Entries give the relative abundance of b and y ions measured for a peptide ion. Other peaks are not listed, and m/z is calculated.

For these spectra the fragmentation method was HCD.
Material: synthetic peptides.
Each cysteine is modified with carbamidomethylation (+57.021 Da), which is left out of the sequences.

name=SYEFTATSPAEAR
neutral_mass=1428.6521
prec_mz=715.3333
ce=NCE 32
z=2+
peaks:
175.12(10) y(1)
246.16(26) y(2)
251.10(69) b(2)
375.20(3) y(3)
380.15(44) b(3)
446.24(2) y(4)
527.21(3) b(4)
543.29(63) y(5)
628.26(4) b(5)
630.32(46) y(6)
699.30(2) b(6)
731.37(76) y(7)
802.41(75) y(8)
903.45(100) y(9)
1050.52(65) y(10)
1179.56(24) y(11)

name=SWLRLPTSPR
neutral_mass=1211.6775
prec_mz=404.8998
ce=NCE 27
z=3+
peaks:
136.59(1) y(2)++
175.12(1) y(1)
180.11(1) y(3)++
272.16(1) b(4)++
272.17(1) y(2)
274.12(8) b(2)
279.16(2) y(5)++
328.70(1) b(5)++
335.70(1) y(6)++
359.20(3) y(3)
377.22(1) b(6)++
387.20(1) b(3)
413.75(7) y(7)++
427.75(1) b(7)++
460.25(5) y(4)
470.29(100) y(8)++
543.30(4) b(4)
557.30(6) y(5)
563.33(11) y(9)++
656.39(2) b(5)
670.39(2) y(6)
826.49(1) y(7)
854.49(1) b(7)

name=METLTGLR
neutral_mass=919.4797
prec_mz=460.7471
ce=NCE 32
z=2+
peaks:
175.12(8) y(1)
261.09(27) b(2)
288.20(1) y(2)
345.22(12) y(3)
362.14(7) b(3)
446.27(35) y(4)
559.36(23) y(5)
660.40(100) y(6)
789.45(39) y(7)

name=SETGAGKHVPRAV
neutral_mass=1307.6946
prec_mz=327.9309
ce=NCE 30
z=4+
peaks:
217.08(14) b(2)
312.19(5) y(9)+++
339.71(12) y(6)++
345.22(9) y(3)
432.26(10) y(8)++
442.28(100) y(4)
467.78(10) y(9)++
496.29(25) y(10)++
541.35(21) y(5)
678.40(21) y(6)

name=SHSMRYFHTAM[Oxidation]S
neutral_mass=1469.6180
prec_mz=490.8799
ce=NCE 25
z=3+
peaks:
106.05(77) y(1)
225.10(45) b(2)
253.09(47) y(2)
455.21(27) b(7)++
523.73(46) b(8)++
574.26(43) b(9)++
609.78(100) b(10)++
623.77(65) y(10)++
683.29(39) b(11)++

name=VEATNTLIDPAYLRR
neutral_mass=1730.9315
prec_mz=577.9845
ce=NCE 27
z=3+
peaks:
175.12(3) y(1)
229.12(48) b(2)
300.16(9) b(3)
388.23(46) y(6)++
401.20(2) b(4)
445.75(3) y(7)++
502.29(10) y(8)++
515.25(1) b(5)
558.83(12) y(9)++
609.35(13) y(10)++
616.29(1) b(6)
666.38(22) y(11)++
716.90(30) y(12)++
729.38(6) b(7)
752.42(100) y(13)++
775.46(24) y(6)
816.94(28) y(14)++
842.46(1) b(8)
890.48(1) y(7)
1003.57(1) y(8)